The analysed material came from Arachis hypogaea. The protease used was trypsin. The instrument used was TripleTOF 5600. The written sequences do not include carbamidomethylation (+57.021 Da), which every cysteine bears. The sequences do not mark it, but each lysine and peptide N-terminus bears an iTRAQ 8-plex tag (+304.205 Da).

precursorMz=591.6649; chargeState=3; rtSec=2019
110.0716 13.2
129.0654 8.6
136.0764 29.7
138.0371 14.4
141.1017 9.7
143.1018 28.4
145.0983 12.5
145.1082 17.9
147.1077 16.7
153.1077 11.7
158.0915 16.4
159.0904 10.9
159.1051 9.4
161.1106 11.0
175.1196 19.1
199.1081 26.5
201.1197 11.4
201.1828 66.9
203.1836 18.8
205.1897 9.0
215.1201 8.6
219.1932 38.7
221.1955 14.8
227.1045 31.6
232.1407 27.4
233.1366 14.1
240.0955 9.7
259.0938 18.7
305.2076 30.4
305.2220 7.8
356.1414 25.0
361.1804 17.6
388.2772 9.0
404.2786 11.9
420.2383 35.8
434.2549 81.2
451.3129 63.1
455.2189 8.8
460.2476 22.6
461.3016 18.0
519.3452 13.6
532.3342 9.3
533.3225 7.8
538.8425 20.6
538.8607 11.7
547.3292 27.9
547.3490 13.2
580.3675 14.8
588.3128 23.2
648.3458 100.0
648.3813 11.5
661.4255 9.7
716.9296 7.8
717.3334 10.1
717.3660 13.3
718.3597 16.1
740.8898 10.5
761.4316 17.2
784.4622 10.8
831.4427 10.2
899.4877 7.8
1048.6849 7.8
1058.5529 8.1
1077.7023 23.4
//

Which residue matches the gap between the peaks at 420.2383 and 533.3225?
The interval measures 113.0842 and matches leucine or isoleucine (L/I), residue mass 113.0841.

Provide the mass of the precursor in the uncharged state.
1771.973 Da, where the mass equals 3 times (m/z − 1.00728).

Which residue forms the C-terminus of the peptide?
It is lysine (K).

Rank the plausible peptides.
DLDLIDGFEK
Estimated confidence: 99%

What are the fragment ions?
b(1)+ 420.24 | y(1)+ 451.31 | b(2)+ 533.32 | y(2)+ 580.37 | b(3)+ 648.35 | b(4)+ 761.43 | y(4)+ 784.46 | y(5)+ 899.49

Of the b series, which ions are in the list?
b1, b2, b3 and b4.

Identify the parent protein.
DNA replication licensing factor MCM5 (Ahy_A01g001332, A0A445EN43), residues 532 to 541; the same sequence is also encoded elsewhere (other genes: 1).

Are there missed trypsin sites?
None.